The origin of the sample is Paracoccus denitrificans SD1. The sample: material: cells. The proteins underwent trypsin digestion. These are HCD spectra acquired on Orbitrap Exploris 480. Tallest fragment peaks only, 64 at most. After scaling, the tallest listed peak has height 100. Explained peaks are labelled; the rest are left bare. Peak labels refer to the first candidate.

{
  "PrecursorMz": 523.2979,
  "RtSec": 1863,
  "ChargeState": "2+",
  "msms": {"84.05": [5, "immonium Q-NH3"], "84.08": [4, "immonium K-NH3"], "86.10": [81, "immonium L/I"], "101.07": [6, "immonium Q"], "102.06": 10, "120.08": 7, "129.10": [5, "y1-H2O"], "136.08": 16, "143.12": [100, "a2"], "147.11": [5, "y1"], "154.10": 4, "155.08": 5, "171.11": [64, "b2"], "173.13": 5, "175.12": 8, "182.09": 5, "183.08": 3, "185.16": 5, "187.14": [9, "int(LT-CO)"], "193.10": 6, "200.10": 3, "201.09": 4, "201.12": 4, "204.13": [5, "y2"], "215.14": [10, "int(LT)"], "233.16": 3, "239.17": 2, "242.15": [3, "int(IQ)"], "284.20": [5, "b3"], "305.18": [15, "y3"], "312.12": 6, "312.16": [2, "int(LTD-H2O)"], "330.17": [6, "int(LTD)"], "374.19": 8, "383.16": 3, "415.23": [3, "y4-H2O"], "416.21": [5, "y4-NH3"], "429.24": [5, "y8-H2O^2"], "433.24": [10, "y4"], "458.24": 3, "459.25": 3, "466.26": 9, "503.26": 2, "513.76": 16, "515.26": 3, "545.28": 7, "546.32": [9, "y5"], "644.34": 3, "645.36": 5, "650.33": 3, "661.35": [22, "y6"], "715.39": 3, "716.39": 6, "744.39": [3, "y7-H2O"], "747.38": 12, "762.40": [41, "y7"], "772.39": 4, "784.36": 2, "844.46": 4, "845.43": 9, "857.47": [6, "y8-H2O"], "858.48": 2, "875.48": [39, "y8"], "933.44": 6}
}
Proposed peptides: {"AVLTDIQTGK": "99%"}
Modifications: none | Molecular formula: C45H80N12O16 | Precursor error: -0.3 ppm | Share of listed intensity explained: 69% | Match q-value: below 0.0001 | Protein's organism: Paracoccus denitrificans | Neutral mass: 1044.581 Da